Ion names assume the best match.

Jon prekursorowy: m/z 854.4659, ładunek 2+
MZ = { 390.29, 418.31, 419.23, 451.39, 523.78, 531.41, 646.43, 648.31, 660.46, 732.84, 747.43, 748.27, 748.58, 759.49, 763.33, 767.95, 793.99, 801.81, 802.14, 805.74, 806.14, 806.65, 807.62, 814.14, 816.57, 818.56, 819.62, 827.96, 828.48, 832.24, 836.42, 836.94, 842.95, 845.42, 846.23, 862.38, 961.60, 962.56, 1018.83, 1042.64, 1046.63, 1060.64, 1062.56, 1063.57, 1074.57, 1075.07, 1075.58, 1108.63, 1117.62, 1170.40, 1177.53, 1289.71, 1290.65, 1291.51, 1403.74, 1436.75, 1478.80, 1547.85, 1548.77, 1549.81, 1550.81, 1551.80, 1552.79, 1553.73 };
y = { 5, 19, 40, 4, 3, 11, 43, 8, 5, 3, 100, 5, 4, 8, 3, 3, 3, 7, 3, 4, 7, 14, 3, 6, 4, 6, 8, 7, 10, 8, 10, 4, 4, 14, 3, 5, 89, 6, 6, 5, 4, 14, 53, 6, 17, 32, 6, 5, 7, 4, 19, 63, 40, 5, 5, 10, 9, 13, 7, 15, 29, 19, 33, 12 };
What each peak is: 390.29 -> a1, 418.31 -> b1, 419.23 -> y3, 531.41 -> b2, 646.43 -> b3, 648.31 -> y6, 747.43 -> y7 or b4, 818.56 -> a5, 828.48 -> b5-H2O, 862.38 -> y8, 961.60 -> b6 or y9, 1042.64 -> b7-H2O, 1060.64 -> b7, 1062.56 -> y10, 1063.57 -> y10 isotope, 1117.62 -> b8, 1177.53 -> y11, 1289.71 -> b10, 1290.65 -> y12, 1291.51 -> y12 isotope, 1436.75 -> b11
Shortlist:
* [+304.2071]-LLDTVDVGGDFPR (very high, 99%)
Mods: a TMTpro tag on the N-terminus
Elemental formula: C70[13C]7H123N17[15N]2O24
Calculated mass: 1706.9164 Da
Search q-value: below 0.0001
Taxon: Streptomyces formicae

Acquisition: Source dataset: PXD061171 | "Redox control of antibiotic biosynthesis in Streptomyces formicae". The sample analysed here came from Streptomyces formicae. The sample: material: whole-cell biomass; medium: SFM agar; time: 5 days growth. The protease used was trypsin. Acquired on Orbitrap Eclipse with CID. Expect fragment mass errors of up to 0.5 m/z.